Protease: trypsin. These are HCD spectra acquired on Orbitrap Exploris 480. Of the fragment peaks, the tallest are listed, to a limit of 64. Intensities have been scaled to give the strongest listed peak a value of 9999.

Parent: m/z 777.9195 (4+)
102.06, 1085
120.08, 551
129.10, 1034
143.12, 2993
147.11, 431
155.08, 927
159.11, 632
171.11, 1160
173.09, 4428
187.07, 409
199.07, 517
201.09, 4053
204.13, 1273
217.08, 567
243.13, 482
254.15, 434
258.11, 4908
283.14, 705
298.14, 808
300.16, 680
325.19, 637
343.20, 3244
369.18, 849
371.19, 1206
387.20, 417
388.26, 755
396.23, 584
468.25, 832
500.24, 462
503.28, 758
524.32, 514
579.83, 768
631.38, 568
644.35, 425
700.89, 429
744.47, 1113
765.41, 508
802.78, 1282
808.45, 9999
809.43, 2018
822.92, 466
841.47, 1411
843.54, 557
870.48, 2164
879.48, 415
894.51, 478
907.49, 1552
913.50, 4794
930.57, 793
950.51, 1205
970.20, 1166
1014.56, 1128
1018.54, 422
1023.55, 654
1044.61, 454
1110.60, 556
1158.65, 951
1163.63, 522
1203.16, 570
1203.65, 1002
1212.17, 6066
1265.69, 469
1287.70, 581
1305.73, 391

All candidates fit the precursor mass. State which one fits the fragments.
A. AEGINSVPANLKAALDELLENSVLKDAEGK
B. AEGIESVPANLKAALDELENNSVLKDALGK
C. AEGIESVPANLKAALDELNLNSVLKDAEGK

It is B, AEGIESVPANLKAALDELENNSVLKDALGK.

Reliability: 0.99
What each peak is: [(102.06, "immonium E"), (129.10, "y1-H2O+"), (143.12, "internal-GI-CO"), (147.11, "y1+"), (159.11, "y3++"), (171.11, "internal-GI"), (173.09, "a2+"), (187.07, "internal-EG"), (199.07, "internal-ES-H2O"), (201.09, "b2+"), (204.13, "y2+"), (217.08, "internal-ES"), (243.13, "internal-IE"), (258.11, "b3+"), (283.14, "internal-PAN"), (300.16, "internal-EGI"), (343.20, "a4+"), (371.19, "b4+"), (388.26, "y4+"), (396.23, "internal-PANL"), (500.24, "b5+"), (503.28, "y5+"), (524.32, "internal-PANLK"), (579.83, "y11++"), (631.38, "y6+"), (644.35, "y12++"), (700.89, "y13++"), (744.47, "y7+"), (765.41, "y14++"), (808.45, "y23+++"), (822.92, "y15++"), (841.47, "y24+++"), (843.54, "y8+"), (870.48, "y25+++"), (879.48, "y16++"), (913.50, "y26+++"), (930.57, "y9+"), (950.51, "y18++"), (970.20, "y28+++"), (1014.56, "y19++"), (1044.61, "y10+"), (1158.65, "y11+"), (1163.63, "y22++"), (1203.16, "y23-H2O++"), (1203.65, "y23-NH3++"), (1212.17, "y23++"), (1287.70, "y12+")]